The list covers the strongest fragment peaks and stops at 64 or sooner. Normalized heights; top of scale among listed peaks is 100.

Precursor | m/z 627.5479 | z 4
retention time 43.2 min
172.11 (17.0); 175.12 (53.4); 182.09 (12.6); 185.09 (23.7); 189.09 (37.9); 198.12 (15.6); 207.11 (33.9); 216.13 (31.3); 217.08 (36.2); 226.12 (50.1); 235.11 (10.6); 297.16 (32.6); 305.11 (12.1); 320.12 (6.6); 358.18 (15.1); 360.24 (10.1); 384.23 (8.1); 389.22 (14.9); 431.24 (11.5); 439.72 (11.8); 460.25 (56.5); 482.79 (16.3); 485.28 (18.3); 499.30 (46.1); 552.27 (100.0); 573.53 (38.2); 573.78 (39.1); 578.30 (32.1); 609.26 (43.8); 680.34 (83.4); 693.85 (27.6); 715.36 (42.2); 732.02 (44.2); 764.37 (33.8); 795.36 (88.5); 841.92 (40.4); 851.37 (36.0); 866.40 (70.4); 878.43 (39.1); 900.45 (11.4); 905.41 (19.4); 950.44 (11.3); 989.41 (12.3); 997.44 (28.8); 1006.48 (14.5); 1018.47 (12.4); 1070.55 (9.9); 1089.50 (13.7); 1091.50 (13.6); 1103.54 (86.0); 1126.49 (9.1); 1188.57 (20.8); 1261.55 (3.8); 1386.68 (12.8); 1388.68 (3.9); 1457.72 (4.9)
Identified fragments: y1 +R at 175.12, y4 +FQQ at 578.30, y5 +H at 715.36, y5(2+) at 358.18, y6 +Y at 878.43, y6(2+) at 439.72, y7 +Q at 1006.48, y8 +P at 1103.54, y8(2+) at 552.27, y11 +PSV at 1386.68, y11(2+) at 693.85, y12 +A at 1457.72, y14(2+) +PQ at 841.92, y19(3+) at 732.02, y20(3+) +P at 764.37, y20(4+) at 573.53, b2 +TD at 217.08, a2 at 189.09, int. PQA at 297.16, int. PSSEAH at 609.26, y20(4+) 13C at 573.78
Putative IDs:
1. TDPSSEAHPQAPSVPQYHFQQR (confidence 0.99)
Modified residues: none | Molecular formula: C109H159N33O36 | Precursor mass error: -0.0 ppm | Explained intensity: 48% | Bonds covered: 11 of 21 | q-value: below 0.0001 | From protein: Methylcytosine dioxygenase TET2 (Tet2, Q4JK59) | Precursor neutral mass: 2506.162 Da

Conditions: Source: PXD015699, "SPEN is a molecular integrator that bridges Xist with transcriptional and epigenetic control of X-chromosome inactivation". Sample organism: Mus musculus. Digested with trypsin. The spectra come from Q Exactive HF-X, and fragmentation was by HCD.